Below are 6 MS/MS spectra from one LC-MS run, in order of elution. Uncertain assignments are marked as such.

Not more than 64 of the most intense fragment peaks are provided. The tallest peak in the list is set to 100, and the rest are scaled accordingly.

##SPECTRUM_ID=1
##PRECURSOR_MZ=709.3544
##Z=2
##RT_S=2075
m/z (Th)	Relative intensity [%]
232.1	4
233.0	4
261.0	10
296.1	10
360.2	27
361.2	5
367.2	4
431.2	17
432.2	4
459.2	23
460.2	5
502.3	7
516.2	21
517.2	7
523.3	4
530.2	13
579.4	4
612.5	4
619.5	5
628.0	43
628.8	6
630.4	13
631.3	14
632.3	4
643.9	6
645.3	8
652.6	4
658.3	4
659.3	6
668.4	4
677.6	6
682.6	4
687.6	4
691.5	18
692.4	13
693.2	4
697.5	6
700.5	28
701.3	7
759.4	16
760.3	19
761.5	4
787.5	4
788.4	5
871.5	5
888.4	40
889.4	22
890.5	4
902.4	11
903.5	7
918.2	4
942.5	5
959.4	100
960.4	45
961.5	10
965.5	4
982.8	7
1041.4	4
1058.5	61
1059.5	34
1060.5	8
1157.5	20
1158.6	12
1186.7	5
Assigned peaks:
| m/z | ion |
|---|---|
| 232.1 | y2 +GR |
| 460.2 | y4 +VQ(deam) |
| 517.2 | y5 +G |
| 631.3 | y6 +N |
| 760.3 | y7 +E |
| 888.4 | y8 +Q |
| 959.4 | y9 +A |
| 1058.5 | y10 +V |
| 1157.5 | y11 +V |
| 579.4 | y11 2+ |
| 628.0 | y12 2+ +P |
| 261.0 | b2 +YP |
| 360.2 | b3 +V |
| 459.2 | b4 +V |
| 530.2 | b5 +A |
| 658.3 | b6 +Q |
| 787.5 | b7 +E |
| 1186.7 | b11 |
| 942.5 | y9-NH3 |
| 1041.4 | y10-NH3 |
| 233.0 | a2 |
| 431.2 | a4 |
| 502.3 | a5 |
| 759.4 | a7 |
| 700.5 | p-H2O 2+ |
| 632.3 | y6 isotope |
| 761.5 | y7 isotope |
| 889.4 | y8 isotope |
| 960.4 | y9 isotope |
| 1059.5 | y10 isotope |
| 1158.6 | y11 isotope |
Top candidate: YPVVAQENGVQ(deam)GR
Estimated probability: 0.45
Next best: YPVVAQEN(deam)GVQGR 0.40; YPVVAQ(deam)ENGVQGR 0.10
The peaks do not settle the modification site.

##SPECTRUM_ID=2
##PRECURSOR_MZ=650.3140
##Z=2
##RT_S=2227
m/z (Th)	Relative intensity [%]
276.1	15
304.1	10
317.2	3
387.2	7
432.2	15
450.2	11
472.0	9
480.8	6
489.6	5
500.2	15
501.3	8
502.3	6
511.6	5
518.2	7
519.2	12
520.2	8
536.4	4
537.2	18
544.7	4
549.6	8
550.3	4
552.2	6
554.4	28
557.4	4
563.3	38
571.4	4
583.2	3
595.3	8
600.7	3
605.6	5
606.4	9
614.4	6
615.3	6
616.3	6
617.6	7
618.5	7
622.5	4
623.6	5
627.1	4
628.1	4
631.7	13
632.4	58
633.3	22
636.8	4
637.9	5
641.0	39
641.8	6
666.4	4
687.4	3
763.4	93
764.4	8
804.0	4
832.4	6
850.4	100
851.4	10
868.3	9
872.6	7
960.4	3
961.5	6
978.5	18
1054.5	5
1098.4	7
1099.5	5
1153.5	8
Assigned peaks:
| m/z | ion |
|---|---|
| 317.2 | y3 +AVK |
| 595.3 | y5 +YN(deam) |
| 666.4 | y6 +A |
| 763.4 | y7 +P |
| 850.4 | y8 +S |
| 978.5 | y9 +Q |
| 563.3 | y10 2+ +F |
| 450.2 | b4 |
| 537.2 | b5 +S |
| 868.3 | b8 +PAY |
| 1054.5 | b10 +N(deam)A |
| 1153.5 | b11 +V |
| 832.4 | y8-H2O |
| 960.4 | y9-H2O |
| 961.5 | y9-NH3 |
| 554.4 | y10-H2O 2+ |
| 304.1 | b3-H2O |
| 519.2 | b5-H2O |
| 616.3 | b6-H2O |
| 687.4 | b7-H2O |
| 432.2 | y4 or b4-H2O |
| 641.0 | p-H2O 2+ |
| 764.4 | y7 isotope |
| 851.4 | y8 isotope |
Top candidate: SSFQSPAYN(deam)AVK
Estimated probability: 0.98
PTMs: deamidation on N9
Calculated monoisotopic mass: 1298.6143 Da

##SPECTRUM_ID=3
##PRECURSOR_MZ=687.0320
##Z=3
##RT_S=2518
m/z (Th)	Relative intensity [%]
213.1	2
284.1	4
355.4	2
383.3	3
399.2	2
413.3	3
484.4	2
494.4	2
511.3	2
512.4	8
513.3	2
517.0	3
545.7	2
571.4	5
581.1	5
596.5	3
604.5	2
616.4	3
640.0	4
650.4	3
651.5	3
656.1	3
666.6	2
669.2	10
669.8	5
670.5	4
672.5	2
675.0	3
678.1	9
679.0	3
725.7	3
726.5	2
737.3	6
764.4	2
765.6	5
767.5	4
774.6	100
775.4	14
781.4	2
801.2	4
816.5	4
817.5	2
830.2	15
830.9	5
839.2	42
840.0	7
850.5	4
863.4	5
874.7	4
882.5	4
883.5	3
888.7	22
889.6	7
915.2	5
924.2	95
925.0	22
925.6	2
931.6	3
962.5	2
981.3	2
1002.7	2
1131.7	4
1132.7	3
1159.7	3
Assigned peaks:
| m/z | ion |
|---|---|
| 767.5 | y8 |
| 882.5 | y9 +N(deam) |
| 596.5 | y12 2+ +PVL |
| 640.0 | y13 2+ +S |
| 774.6 | y16 2+ +PAT |
| 839.2 | y17 2+ +E |
| 924.2 | y19 2+ +AV |
| 383.3 | b4 |
| 512.4 | b5 +E |
| 781.4 | b8 +PAT |
| 830.2 | y17-H2O 2+ |
| 494.4 | b5-H2O |
| 850.5 | b9-H2O |
| 888.7 | y18 2+ or b19 2+ |
| 513.3 | b5 isotope |
| 883.5 | y9 isotope |
Top candidate: VIAVEPATSPVLN(deam)GGQSGPHK
Estimated probability: 0.90
PTMs: deamidation on N13
Calculated monoisotopic mass: 2058.0746 Da

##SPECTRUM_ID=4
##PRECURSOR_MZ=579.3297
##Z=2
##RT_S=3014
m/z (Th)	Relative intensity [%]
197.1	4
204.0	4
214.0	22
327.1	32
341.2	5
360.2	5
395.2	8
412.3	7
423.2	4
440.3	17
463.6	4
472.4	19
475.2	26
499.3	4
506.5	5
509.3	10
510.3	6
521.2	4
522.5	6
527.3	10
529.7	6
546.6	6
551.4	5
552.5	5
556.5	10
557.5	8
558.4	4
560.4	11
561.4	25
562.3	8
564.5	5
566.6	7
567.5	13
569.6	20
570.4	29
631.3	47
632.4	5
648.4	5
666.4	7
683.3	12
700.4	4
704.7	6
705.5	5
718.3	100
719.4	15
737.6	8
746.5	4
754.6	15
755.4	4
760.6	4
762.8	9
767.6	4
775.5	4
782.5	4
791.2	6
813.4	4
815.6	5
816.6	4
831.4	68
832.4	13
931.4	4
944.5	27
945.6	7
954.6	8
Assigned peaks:
| m/z | ion |
|---|---|
| 204.0 | y2 +GK |
| 360.2 | y4 +GV |
| 475.2 | y5 +N(deam) |
| 631.3 | y7 +GV |
| 718.3 | y8 +S |
| 831.4 | y9 +L |
| 944.5 | y10 +I |
| 529.7 | y11 2+ +N |
| 214.0 | b2 +VN |
| 327.1 | b3 +I |
| 440.3 | b4 +L |
| 527.3 | b5 +S |
| 683.3 | b7 +GV |
| 954.6 | b10 +N(deam)GV |
| 700.4 | y8-H2O |
| 813.4 | y9-H2O |
| 197.1 | b2-NH3 |
| 423.2 | b4-NH3 |
| 509.3 | b5-H2O |
| 666.4 | b7-NH3 |
| 412.3 | a4 |
| 499.3 | a5 |
| 570.4 | p-H2O 2+ |
| 632.4 | y7 isotope |
| 719.4 | y8 isotope |
| 832.4 | y9 isotope |
| 945.6 | y10 isotope |
Top candidate: VNILSGVN(deam)GVGK
Estimated probability: 0.98
PTMs: deamidation on N8
Calculated monoisotopic mass: 1156.6452 Da

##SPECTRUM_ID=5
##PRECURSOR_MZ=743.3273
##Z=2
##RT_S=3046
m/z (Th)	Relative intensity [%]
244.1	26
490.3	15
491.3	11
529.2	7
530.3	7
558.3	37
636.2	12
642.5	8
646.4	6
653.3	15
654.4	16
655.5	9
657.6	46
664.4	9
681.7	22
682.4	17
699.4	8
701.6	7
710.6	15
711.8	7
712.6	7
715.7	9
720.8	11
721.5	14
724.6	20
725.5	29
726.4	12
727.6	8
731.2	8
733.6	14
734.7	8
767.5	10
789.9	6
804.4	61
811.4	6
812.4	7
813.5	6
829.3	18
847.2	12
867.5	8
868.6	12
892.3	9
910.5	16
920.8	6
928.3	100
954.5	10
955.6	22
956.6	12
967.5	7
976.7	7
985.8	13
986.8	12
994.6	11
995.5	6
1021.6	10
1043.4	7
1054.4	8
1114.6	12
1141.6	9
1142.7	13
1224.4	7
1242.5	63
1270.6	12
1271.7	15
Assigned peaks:
| m/z | ion |
|---|---|
| 244.1 | y2 +PQ |
| 558.3 | y5 +DAQ |
| 804.4 | y7 +FV |
| 967.5 | y8 +Y |
| 1054.4 | y9 +S |
| 1270.6 | y11 +SE |
| 829.3 | b7 |
| 928.3 | b8 +V |
| 1043.4 | b9 +D |
| 1114.6 | b10 +A |
| 1242.5 | b11 +Q |
| 811.4 | b7-H2O |
| 812.4 | b7-NH3 |
| 910.5 | b8-H2O |
| 1224.4 | b11-H2O |
Top candidate: SQSESYFVDAQPQ
Estimated probability: 0.99
PTMs: none
Calculated monoisotopic mass: 1484.6420 Da
Termini: one end was not made by the enzyme

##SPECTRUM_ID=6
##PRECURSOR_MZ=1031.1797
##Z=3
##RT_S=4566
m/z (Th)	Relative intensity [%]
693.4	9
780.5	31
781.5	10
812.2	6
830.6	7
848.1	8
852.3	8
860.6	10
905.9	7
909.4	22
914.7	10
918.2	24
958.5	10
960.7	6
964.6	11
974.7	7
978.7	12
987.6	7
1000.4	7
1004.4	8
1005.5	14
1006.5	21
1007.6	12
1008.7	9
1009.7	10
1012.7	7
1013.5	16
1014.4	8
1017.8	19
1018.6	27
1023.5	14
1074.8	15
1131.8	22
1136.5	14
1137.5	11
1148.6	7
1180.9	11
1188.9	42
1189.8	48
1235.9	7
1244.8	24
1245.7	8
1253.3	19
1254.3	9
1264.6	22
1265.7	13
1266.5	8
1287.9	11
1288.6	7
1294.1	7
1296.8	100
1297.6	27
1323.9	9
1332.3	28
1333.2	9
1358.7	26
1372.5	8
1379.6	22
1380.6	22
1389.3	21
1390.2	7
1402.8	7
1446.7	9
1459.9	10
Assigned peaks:
| m/z | ion |
|---|---|
| 693.4 | y5 |
| 780.5 | y6 +S |
| 909.4 | y7 +E |
| 1023.5 | y8 +N |
| 1136.5 | y9 +I |
| 1264.6 | y10 +Q |
| 1379.6 | y11 +D |
| 860.6 | y14 2+ +KLV |
| 1074.8 | y18 2+ |
| 1131.8 | y19 2+ +N |
| 1188.9 | y20 2+ +N(deam) |
| 1253.3 | y21 2+ +Q |
| 1296.8 | y22 2+ +S |
| 1332.3 | y23 2+ +A |
| 1389.3 | y24 2+ +N |
| 1446.7 | y25 2+ +N |
| 1372.5 | b13 |
| 914.7 | b17 2+ |
| 978.7 | b18 2+ +Q |
| 1402.8 | b25 2+ |
| 1005.5 | y8-H2O |
| 1006.5 | y8-NH3 |
| 848.1 | b16-H2O 2+ |
| 781.5 | y6 isotope |
| 1007.6 | y8-NH3 isotope |
| 1137.5 | y9 isotope |
| 1265.7 | y10 isotope |
| 1380.6 | y11 isotope |
Top candidate: SLNNASQN(deam)NVSIEKLVDQINESNQYIR
Estimated probability: 0.55
Next best: SLNNASQNN(deam)VSIEKLVDQINESNQYIR 0.30; SLNNASQ(deam)NNVSIEKLVDQINESNQYIR 0.10
The peaks do not settle the modification site.

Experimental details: Digest: trypsin. The mass spectrometer used was LTQ Orbitrap Velos, with CID as the fragmentation method. Fragment tolerance: 0.5 m/z.